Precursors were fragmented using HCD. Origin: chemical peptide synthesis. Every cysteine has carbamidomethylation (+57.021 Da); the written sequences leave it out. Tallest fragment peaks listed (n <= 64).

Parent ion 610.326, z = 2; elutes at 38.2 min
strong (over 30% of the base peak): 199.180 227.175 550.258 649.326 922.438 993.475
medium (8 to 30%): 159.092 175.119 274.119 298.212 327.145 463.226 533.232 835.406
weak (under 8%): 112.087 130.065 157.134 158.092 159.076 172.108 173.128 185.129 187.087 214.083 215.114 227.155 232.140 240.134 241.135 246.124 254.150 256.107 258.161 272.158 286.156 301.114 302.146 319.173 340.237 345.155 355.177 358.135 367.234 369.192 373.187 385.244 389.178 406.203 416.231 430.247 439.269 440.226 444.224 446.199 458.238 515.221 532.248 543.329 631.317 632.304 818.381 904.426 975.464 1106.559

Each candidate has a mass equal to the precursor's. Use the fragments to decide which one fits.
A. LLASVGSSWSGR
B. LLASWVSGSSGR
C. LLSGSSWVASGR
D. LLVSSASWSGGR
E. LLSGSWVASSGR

LLASWVSGSSGR, choice B. Matched fragment ions of the b and y series: 10 for A, 14 for B, 6 for C, 5 for D and 7 for E.

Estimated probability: 99%
Fragment ions:
* 199.180 = a2
* 550.258 = y6
* 227.175 = b2
* 649.326 = y7
* 993.475 = y10
* 922.438 = y9
* 835.406 = y8
* 159.092 = immonium W
* 463.226 = y5
* 327.145 = internal ASW-H2O
* 274.119 = internal SW
* 175.119 = y1
* 298.212 = b3
* 533.232 = y6-NH3
* 246.124 = internal SW-CO
* 258.161 = internal WV-CO
* 158.092 = y1-NH3
* 345.155 = internal ASW
* 975.464 = y10-H2O
* 302.146 = y3-NH3
* 319.173 = y3
* 159.076 = internal AS
* 373.187 = internal SWV
* 406.203 = y4
* 446.199 = y5-NH3
* 1106.559 = y11
* 367.234 = b4-H2O
* 254.150 = internal LAS-H2O
* 631.317 = y7-H2O
* 532.248 = y6-H2O
* 215.114 = y2-NH3
* 185.129 = internal LA
* 632.304 = y7-NH3
* 272.158 = internal LAS
* 904.426 = y9-H2O
* 256.107 = internal SW-H2O
* 232.140 = y2
* 286.156 = internal WV
* 444.224 = internal ASWV
* 385.244 = b4
* 157.134 = internal LA-CO
* 389.178 = y4-NH3
* 355.177 = internal SWV-H2O
* 458.238 = internal LASW
* 112.087 = immonium R-NH3
* 818.381 = y8-NH3